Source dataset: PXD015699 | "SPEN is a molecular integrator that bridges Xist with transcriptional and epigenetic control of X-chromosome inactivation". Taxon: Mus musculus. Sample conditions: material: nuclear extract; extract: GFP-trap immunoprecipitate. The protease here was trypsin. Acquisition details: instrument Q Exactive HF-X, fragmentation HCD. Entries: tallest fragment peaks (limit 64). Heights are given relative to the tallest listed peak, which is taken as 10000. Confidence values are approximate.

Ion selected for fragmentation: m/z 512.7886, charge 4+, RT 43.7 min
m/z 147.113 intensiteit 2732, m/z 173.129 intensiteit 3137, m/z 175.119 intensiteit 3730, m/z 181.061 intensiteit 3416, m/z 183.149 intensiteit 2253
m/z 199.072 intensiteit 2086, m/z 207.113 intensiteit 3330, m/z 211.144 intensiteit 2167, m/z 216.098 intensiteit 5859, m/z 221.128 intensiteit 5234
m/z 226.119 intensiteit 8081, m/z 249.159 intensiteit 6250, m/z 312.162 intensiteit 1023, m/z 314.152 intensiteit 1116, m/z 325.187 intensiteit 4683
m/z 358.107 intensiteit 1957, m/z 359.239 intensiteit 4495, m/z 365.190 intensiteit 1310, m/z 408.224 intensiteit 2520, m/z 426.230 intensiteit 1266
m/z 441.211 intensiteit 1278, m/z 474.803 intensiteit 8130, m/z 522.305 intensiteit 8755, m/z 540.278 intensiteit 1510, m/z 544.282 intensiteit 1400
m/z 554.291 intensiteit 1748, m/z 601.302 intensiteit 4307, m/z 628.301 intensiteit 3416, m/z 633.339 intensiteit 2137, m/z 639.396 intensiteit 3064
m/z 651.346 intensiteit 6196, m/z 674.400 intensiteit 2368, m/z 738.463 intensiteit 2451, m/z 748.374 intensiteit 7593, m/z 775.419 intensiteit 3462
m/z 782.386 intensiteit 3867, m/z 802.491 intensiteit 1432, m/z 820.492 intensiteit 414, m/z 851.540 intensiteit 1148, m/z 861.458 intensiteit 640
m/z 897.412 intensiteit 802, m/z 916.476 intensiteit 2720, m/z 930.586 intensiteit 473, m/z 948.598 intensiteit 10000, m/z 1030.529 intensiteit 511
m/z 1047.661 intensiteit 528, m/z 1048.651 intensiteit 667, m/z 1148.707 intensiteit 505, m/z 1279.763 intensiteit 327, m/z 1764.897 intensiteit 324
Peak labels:
ion	m/z
y1+	147.113
y5+	639.396
y6+	738.463
y7+	851.540
y8+	948.598
y8++	474.803
y9+	1047.661
y10+	1148.707
y11+	1279.763
b2+	216.098
b4+	441.211
b5+	540.278
b2-NH3+	199.072
internal PQV	325.187
internal VHQ	365.190
internal PQVTQ	554.291
internal PLVHQV	674.400
Candidates, best first: {"SQPQVTQMTVPLVHQVKK": "99%"}
PTMs: none | Precursor error: +0.2 ppm | Explained intensity: 33% | Bonds covered: 11 of 17 | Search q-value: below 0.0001 | Stretches of unproven order: S1-Q2, P3-Q4, T6-Q7, H14-K17
Further peaks fit a co-eluting peptide: EDMEYALR (2+), giving y1+ 175.119, y3+ 359.239, y4+ 522.305, y5+ 651.346, y6+ 782.386, y7+ 897.412